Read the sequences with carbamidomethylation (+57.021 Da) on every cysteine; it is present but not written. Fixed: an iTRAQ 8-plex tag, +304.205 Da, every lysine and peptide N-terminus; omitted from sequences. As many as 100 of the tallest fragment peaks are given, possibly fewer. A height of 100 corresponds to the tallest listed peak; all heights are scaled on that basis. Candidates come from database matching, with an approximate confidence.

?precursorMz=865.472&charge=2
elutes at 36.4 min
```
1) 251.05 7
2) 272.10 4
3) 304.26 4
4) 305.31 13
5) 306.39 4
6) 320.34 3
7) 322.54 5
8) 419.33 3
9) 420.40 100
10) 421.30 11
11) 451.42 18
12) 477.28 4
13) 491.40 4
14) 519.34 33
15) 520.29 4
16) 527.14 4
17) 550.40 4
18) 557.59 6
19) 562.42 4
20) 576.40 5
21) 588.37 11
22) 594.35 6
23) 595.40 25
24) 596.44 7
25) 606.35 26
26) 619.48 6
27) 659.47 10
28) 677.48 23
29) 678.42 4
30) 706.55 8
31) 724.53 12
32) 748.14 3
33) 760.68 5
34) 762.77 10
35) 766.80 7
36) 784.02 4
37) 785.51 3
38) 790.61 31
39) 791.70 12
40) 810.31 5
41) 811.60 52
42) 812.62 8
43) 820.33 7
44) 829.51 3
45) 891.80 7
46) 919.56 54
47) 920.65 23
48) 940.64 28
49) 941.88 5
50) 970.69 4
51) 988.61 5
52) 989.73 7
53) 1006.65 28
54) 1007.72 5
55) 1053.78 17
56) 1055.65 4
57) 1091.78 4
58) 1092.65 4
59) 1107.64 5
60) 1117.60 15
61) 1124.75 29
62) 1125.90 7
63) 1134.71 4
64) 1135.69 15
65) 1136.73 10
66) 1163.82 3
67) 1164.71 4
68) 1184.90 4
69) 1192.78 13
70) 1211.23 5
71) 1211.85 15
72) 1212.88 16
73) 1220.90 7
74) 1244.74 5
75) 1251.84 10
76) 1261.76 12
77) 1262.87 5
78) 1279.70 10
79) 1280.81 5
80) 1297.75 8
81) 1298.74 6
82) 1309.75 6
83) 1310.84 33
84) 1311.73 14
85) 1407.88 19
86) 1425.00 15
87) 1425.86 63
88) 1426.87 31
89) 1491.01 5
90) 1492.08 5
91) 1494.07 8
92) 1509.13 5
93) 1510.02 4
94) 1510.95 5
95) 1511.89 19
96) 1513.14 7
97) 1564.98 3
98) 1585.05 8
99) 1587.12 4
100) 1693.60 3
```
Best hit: DVSALESEGSK, probability 99%
Elemental formula: C59[13C]14H124N18[15N]2O27; Monoisotopic mass: 1728.9355 Da; Explained intensity: 63%; Neutral mass: 1728.929 Da
What each peak is: b1 at 420.40; b1 iso1 at 421.30; y1 at 451.42; a2 at 491.40; b2 at 519.34; b2 iso1 at 520.29; b3-H2O at 588.37; y3 at 595.40; y3 iso1 at 596.44; b3 or y9^2 at 606.35; b4-H2O at 659.47; b4 at 677.48; b4 iso1 at 678.42; y4-H2O at 706.55; y4 at 724.53; b5 at 790.61; b5 iso1 at 791.70; y5 at 811.60; y5 iso1 at 812.62; b6 at 919.56; b6 iso1 at 920.65; y6 at 940.64; b7-H2O at 988.61; b7 at 1006.65; b7 iso1 at 1007.72; y7 at 1053.78; b8-H2O at 1117.60; y8 at 1124.75; y8 iso1 at 1125.90; b8 at 1135.69; b8 iso1 at 1136.73; a9 at 1164.71; b9 at 1192.78; y9 at 1211.85; b10-H2O at 1261.76; b10-H2O iso1 at 1262.87; b10 at 1279.70; b10 iso1 at 1280.81; y10 at 1310.84; y10 iso1 at 1311.73

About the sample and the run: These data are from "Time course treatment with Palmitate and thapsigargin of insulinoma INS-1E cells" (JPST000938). The sample originates from Rattus rattus. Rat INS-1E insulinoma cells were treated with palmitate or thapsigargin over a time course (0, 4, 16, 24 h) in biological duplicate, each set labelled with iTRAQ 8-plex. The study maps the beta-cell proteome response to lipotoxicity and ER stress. Protease: trypsin. Fragmentation: CID; instrument: LTQ Orbitrap Velos. Expect fragment mass errors of up to 0.5 m/z.